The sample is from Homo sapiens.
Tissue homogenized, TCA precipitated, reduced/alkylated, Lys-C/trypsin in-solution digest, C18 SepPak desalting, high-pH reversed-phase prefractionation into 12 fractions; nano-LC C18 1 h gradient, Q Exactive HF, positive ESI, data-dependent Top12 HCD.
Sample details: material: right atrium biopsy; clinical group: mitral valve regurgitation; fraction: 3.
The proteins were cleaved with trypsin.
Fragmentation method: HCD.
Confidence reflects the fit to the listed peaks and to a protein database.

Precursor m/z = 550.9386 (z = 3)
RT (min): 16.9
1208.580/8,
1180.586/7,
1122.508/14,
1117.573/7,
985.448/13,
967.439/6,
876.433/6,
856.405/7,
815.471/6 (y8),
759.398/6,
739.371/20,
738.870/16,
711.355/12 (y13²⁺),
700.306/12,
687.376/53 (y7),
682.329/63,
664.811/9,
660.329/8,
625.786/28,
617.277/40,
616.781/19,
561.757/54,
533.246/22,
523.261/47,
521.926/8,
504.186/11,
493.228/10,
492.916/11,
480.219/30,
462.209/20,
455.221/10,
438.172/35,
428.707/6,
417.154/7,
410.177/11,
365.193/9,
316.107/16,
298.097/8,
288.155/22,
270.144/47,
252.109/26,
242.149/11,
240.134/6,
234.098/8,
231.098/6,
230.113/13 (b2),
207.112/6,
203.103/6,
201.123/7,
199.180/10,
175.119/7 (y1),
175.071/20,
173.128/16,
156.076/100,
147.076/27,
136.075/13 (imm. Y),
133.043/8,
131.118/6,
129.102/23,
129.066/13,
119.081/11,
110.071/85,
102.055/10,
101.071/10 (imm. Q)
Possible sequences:
1. TQAYQ[Deamidated]DQKPGTSGLR - 0.30
2. TQAYQDQ[Deamidated]KPGTSGLR - 0.15
The doubt is over which residue is modified.